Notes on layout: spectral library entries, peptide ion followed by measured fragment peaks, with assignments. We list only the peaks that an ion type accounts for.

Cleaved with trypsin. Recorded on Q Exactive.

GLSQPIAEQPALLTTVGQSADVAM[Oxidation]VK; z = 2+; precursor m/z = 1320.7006
	2045.064 7 "y20"
	1827.954 9 "y18-NH3"
	1716.920 100 "y17"
	1652.924 71 "y17-CH4SO"
	1435.741 31 "y14"
	1371.744 12 "y14-CH4SO"
	1322.662 36 "y13"
	1258.665 17 "y13-CH4SO"
	1221.613 17 "y12"
	1120.571 4 "y11"
	1056.572 4 "y11-CH4SO"
	1021.495 37 "y10"
	957.500 26 "y10-CH4SO"
	924.478 7 "b9"
	836.418 9 "y8"
	796.422 4 "b8"
	778.410 6 "b8-H2O"
	772.419 10 "y8-CH4SO"
	749.385 3 "y7"
	678.354 4 "y6"
	667.378 4 "b7"
	614.350 4 "y6-CH4SO"
	563.323 15 "y5"
	539.283 23 "int. PIAEQ"
	499.325 6 "y5-CH4SO"
	464.255 10 "y4"
	411.224 18 "int. PIAE"
	395.266 3 "int. PALL"
	393.216 12 "y3"
	386.202 3 "b4"
	368.192 3 "b4-H2O"
	339.203 12 "int. QPI"
	329.147 5 "int. AEQ"
	282.181 19 "int. PIA"
	258.146 3 "b3"
	240.135 3 "b3-H2O"
	216.098 13 "int. SQ"
	211.144 12 "int. PI"
	183.148 16 "int. PI-CO"
Probability: 99%

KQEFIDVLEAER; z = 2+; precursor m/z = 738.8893
	1476.777 28 "parent"
	1348.677 37 "y11"
	1331.655 20 "y11-NH3"
	1330.660 3 "y11-H2O"
	1220.614 100 "y10"
	1202.603 10 "y10-H2O"
	1091.573 63 "y9"
	944.503 49 "y8"
	831.421 50 "y7"
	716.394 53 "y6"
	617.325 12 "y5"
	518.259 3 "int. QEFI"
	504.242 5 "y4"
	405.178 6 "int. QEF"
	375.199 13 "y3"
	258.109 5 "int. QE"
	257.162 6 "b2"
	240.134 10 "b2-NH3"
	239.151 8 "b2-H2O"
	175.119 19 "y1"
	120.081 14 "F immonium"
	102.055 9 "E immonium"
Probability: 99%